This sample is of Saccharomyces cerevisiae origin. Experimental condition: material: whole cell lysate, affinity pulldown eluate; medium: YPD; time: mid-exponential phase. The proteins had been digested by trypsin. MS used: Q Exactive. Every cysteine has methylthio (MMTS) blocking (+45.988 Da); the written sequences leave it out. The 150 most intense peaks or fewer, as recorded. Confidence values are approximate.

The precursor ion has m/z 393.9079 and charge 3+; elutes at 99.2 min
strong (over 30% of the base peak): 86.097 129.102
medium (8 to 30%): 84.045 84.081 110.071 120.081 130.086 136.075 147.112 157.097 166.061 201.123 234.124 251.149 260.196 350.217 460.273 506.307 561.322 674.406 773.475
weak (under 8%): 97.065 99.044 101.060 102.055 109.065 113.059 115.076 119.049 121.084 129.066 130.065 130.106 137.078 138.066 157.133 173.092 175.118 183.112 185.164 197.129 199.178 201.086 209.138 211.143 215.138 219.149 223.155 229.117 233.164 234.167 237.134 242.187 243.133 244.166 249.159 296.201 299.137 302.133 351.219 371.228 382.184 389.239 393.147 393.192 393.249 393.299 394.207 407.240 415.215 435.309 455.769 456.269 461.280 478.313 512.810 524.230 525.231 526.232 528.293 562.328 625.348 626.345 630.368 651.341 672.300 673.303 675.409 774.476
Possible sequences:
1. GVIHVITAELK	very high
Modifications: none
Chemical formula: C54H94N14O15
Precursor mass error: -0.4 ppm
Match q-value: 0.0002
Protein: Morphogenesis-related protein MSB1 (MSB1, P21339)
Protein positions: 76-86
Taxon: Saccharomyces cerevisiae
Ion assignments: 84.045 imm. E-H2O; 84.081 imm. K-NH3; 86.097 imm. L/I; 102.055 imm. E; 110.071 imm. H; 129.102 a2; 130.086 y1-NH3; 130.106 a2 isotope; 147.112 y1; 157.097 b2; 173.092 int. TA; 197.129 int. IT-H2O; 201.086 int. AE; 209.138 int. HV-CO; 215.138 int. IT; 223.155 int. IH-CO; 237.134 int. HV; 242.187 a3; 243.133 int. EL; 251.149 int. IH; 260.196 y2; 302.133 int. TAE; 350.217 int. VIH; 351.219 int. VIH isotope; 371.228 y3-H2O; 389.239 y3; 407.240 b4; 415.215 int. ITAE; 455.769 y8++; 456.269 y8++ isotope; 460.273 y4; 461.280 y4 isotope; 478.313 a5; 506.307 b5; 561.322 y5; 562.328 y5 isotope; 674.406 y6; 675.409 y6 isotope; 773.475 y7; 774.476 y7 isotope